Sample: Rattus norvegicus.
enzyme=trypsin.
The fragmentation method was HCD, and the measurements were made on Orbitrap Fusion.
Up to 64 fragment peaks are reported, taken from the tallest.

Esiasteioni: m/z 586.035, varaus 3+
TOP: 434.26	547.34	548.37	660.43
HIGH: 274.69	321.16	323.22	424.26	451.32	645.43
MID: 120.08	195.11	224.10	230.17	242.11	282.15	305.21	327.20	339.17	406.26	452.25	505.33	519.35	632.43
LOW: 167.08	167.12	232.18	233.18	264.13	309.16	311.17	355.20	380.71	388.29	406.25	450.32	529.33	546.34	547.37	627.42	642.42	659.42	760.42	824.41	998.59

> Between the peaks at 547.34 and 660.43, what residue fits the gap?
The observed gap, 113.09, agrees with the residue mass of leucine or isoleucine (L/I), 113.08.

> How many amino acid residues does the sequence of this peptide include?
Residue count: 11.

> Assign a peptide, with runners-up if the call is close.
(+304.21)-ELLPPSGLPPK(+304.21) (confidence 0.99)

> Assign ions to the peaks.
internal PP-CO 167.12
internal PP 195.11
internal PSG-H2O 224.10
internal PSG 242.11
internal PPS-H2O 264.13
y2^2+ 274.69
internal PPS 282.15
intact tag 305.21
y3^2+ 323.22
internal PPSG 339.17
internal PSGL 355.20
a1 406.26
b1 434.26
y1 451.32
internal PPSGL 452.25
a2 519.35
b2-H2O 529.33
b2 547.34
y2 548.37
y3-H2O 627.42
a3 632.43
b3-H2O 642.42
y3 645.43
b3 660.43
b7 998.59

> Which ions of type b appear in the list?
b1, b2, b3 and b7.

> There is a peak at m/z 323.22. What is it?
m/z 323.22 is identified as y3^2+, representing the last 3 residues (PPK), charge 2+.